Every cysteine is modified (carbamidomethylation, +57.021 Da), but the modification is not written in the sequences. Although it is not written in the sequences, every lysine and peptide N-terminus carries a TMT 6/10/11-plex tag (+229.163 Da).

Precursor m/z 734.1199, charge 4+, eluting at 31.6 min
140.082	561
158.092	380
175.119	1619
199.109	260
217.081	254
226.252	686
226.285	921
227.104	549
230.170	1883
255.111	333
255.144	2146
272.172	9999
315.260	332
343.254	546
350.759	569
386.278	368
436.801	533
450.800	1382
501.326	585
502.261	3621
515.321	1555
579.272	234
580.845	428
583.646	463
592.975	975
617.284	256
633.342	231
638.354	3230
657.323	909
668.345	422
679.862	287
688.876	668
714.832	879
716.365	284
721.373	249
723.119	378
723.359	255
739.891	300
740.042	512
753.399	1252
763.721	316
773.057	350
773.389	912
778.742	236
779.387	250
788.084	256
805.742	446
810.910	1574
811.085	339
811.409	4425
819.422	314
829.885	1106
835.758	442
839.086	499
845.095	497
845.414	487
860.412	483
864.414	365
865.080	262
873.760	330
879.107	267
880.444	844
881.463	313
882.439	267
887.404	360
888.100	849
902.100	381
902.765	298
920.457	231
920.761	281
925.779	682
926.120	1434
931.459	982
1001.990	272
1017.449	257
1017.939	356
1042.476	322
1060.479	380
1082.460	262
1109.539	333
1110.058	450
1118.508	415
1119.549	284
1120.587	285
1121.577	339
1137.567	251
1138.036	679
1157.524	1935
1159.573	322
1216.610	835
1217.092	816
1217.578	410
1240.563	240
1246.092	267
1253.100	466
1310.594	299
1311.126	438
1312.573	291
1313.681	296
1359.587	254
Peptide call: LKAEEMDTEDRPEASGVDTEPR [99%]
Mods: only the fixed ones
Elemental formula: C116[13C]8H203N31[15N]2O46S
Precursor mass error: +0.5 ppm
Bonds covered: 21 of 21
Protein: EH domain-binding protein 1-like protein 1 (EHBP1L1, Q8N3D4)
Residues whose order the peaks leave open: none
Annotated peaks:
| m/z | ion |
|---|---|
| 175.12 | y1 |
| 272.17 | y2 |
| 502.26 | y4 |
| 617.28 | y5 |
| 716.37 | y6 |
| 773.39 | y7 |
| 860.41 | y8 |
| 931.46 | y9 |
| 1060.48 | y10 |
| 1157.52 | y11 |
| 579.27 | y11++ |
| 657.32 | y12++ |
| 714.83 | y13++ |
| 829.89 | y15++ |
| 887.40 | y16++ |
| 1017.45 | y18++ |
| 864.41 | y21+++ |
| 343.25 | b1 |
| 350.76 | b2++ |
| 386.28 | b3++ |
| 450.80 | b4++ |
| 515.32 | b5++ |
| 580.85 | b6++ |
| 638.35 | b7++ |
| 688.88 | b8++ |
| 753.40 | b9++ |
| 810.91 | b10++ |
| 592.98 | b11+++ |
| 668.35 | b13+++ |
| 1109.54 | b16++ |
| 740.04 | b16+++ |
| 773.06 | b17+++ |
| 1216.61 | b18++ |
| 811.41 | b18+++ |
| 845.10 | b19+++ |
| 888.10 | b20+++ |
| 920.46 | b21+++ |
| 158.09 | y1-NH3 |
| 255.14 | y2-NH3 |
| 1042.48 | y10-H2O |
| 679.86 | b8-H2O++ |
| 880.44 | b11-NH3++ |
| 315.26 | a1 |
| 199.11 | internal-PE-CO |
| 217.08 | internal-DT |
| 227.10 | internal-PE |
| 230.17 | tag ion |

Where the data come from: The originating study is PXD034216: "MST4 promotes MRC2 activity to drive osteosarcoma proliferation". Origin (species): Homo sapiens. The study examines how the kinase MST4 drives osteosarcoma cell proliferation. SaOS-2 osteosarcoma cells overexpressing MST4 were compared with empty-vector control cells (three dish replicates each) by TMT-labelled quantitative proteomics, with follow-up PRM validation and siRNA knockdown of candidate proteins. Sample conditions: strain: SaOS-2; material: osteosarcoma cells; tmt mix: MST4 overexpression and empty vector control, three replicates each. Peptides were produced with trypsin as the protease. Measured on Orbitrap Fusion (HCD).